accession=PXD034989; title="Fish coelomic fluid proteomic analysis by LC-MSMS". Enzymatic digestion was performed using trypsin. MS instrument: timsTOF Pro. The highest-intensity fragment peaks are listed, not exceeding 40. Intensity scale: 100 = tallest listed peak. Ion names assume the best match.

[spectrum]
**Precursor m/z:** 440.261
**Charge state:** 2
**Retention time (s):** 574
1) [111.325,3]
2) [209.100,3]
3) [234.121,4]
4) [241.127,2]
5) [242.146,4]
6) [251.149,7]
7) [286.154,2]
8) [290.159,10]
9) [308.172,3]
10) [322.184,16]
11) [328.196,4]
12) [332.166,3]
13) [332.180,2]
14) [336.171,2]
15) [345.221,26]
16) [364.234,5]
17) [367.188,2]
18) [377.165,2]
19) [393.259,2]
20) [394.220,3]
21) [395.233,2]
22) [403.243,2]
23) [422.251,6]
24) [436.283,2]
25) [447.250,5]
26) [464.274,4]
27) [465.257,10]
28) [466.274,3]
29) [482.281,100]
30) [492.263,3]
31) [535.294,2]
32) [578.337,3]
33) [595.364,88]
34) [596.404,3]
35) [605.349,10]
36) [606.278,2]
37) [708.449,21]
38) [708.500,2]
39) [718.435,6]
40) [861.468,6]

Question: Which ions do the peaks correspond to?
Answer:
345.221 y3+
482.281 y4+
595.364 y5+
708.449 y6+
535.294 b5+
328.196 y3-NH3+
465.257 y4-NH3+
578.337 y5-NH3+
251.149 int IH
308.172 int HAV
322.184 int IHA
364.234 int IIH

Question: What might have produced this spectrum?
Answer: {"GNIIHAVR": "99%"}

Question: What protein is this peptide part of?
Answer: Complement C3-like (LOC113065133, A0A6P6M5W1, Carassius auratus), residues 500 to 507 (other genes whose proteins hold it: 1).

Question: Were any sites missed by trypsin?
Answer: Missed sites: 0.

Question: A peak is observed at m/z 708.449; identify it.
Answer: The signal at m/z 708.449 is annotated y6+: the last 6 residues (IIHAVR), charge 1+.

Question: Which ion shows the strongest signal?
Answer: Ion y4+ is the peak at m/z 482.281: the last 4 residues (HAVR), charge 1+.